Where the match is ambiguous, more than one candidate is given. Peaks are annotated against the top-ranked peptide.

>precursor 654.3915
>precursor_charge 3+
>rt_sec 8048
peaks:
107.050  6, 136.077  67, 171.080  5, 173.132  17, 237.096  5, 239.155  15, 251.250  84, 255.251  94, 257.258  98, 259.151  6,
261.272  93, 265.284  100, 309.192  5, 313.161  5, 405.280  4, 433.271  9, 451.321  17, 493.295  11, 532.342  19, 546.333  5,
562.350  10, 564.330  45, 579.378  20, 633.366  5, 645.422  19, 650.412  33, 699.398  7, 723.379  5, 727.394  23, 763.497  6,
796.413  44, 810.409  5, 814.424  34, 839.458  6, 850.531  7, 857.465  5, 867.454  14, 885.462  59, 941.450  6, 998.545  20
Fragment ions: 451.321 y1 +K(tmtpro) | 579.378 y2 +Q | 650.412 y3 +A | 763.497 y4 +I | 850.531 y5 +S | 493.295 b2 +(tmtpro)-ST | 564.330 b3 +A | 727.394 b4 +Y | 814.424 b5 +S | 885.462 b6 +A | 998.545 b7 +L | 562.350 y2-NH3 | 796.413 b5-H2O | 867.454 b6-H2O | 699.398 a4 | 857.465 a6 | 136.077 Imm-Y
Assignment: (tmtpro)-STAYSALISIAQK(tmtpro)
Probability: 0.99
Formula: C76[13C]14H151N17[15N]4O26
Share of listed intensity explained: 41%
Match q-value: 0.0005
Source protein: Cytosolic Fe-S cluster assembly factor NUBP2 (NUBP2, A0A8C2N5J4)
Taxon: Cricetulus griseus
Residues whose order the peaks leave open: S1-T2

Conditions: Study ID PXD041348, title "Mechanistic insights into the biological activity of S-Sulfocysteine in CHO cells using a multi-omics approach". The sample analysed here came from Cricetulus griseus. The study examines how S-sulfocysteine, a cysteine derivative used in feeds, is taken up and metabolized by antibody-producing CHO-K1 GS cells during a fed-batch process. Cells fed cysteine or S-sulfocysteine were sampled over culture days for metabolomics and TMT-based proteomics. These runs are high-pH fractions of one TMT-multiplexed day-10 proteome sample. The sample: run type: fraction series; strain: CHO-K1 GS; material: cells; extract: tryptic peptides, high pH reversed-phase fraction; fraction: fraction 4. Protease: trypsin. Spectra were acquired on timsTOF Pro.